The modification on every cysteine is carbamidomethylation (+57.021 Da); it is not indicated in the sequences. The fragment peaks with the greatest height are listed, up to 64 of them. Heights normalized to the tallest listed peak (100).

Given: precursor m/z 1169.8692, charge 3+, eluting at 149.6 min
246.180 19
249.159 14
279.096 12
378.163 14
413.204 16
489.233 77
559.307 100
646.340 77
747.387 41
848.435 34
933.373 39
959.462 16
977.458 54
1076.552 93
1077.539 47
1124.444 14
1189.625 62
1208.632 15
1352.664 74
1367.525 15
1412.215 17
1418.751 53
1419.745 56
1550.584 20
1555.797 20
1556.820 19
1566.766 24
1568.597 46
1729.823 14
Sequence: TMGDDWNLFDGDSNPLYDVYIVQ(deam)TTSPSEVK
Reliability: strong
Formula: C155H227N35O56S
Precursor error: +4.2 ppm
Share of listed intensity explained: 65%
Backbone bonds with an ion: 12 of 30
Protein: Cell division protein FtsX (ftsX, A0AAX1K357)
Fragment assignments: y2 246.18, y5 559.31, y6 646.34, y7 747.39, y8 848.44, y10 1076.55, y11 1189.63, y14 1566.77, y15 1729.82, b8 933.37, b12 1367.53, b14 1568.60, y9-H2O 959.46, b14-H2O 1550.58, internal YD 279.10, internal YDV 378.16, internal PSEV 413.20, internal PLYD 489.23

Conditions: The sample under study is from Streptococcus mutans serotype C. Sample details: material: cytoplasmic membrane; medium: Terleckyj defined medium; genotype: srtA deletion. Proteins were proteolysed with trypsin. These spectra were measured on Q Exactive HF.